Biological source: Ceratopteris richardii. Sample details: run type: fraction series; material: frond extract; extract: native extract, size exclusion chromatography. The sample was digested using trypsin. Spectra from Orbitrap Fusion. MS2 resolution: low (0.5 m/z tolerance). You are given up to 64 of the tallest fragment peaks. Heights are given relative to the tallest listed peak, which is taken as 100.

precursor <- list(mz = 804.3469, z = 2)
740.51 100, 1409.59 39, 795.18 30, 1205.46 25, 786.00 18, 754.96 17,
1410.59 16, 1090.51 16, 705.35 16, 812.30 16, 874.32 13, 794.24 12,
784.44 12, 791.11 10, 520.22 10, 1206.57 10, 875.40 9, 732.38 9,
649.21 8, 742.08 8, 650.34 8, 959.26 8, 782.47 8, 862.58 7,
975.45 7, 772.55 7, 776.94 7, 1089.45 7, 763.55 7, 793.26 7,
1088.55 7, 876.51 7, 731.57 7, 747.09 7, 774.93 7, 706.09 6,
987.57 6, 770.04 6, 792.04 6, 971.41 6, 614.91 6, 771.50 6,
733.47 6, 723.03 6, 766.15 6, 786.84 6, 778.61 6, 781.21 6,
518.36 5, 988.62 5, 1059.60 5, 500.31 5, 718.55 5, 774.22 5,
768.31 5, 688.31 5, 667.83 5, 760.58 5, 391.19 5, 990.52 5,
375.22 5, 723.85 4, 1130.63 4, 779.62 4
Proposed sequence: VVGFDDYYEEESR
Estimated probability: 99%
Mods: none; Explained intensity: 40%; Protein: Isocitrate lyase (KP509_35G017100, A0A8T2QE82); Position in protein: 353-365; Taxon: Ceratopteris richardii
Labelled peaks: 375.22 (a4) | 391.19 (y3) | 500.31 (b5-H2O) | 518.36 (b5) | 520.22 (y4) | 649.21 (y5) | 705.35 (y11²⁺) | 754.96 (y12²⁺) | 768.31 (a7) | 794.24 (y6-H2O) | 795.18 (precursor-H2O²⁺) | 812.30 (y6) | 959.26 (b8) | 975.45 (y7) | 1088.55 (b9) | 1090.51 (y8) | 1205.46 (y9) | 1206.57 (y9+i) | 1409.59 (y11) | 1410.59 (y11+i)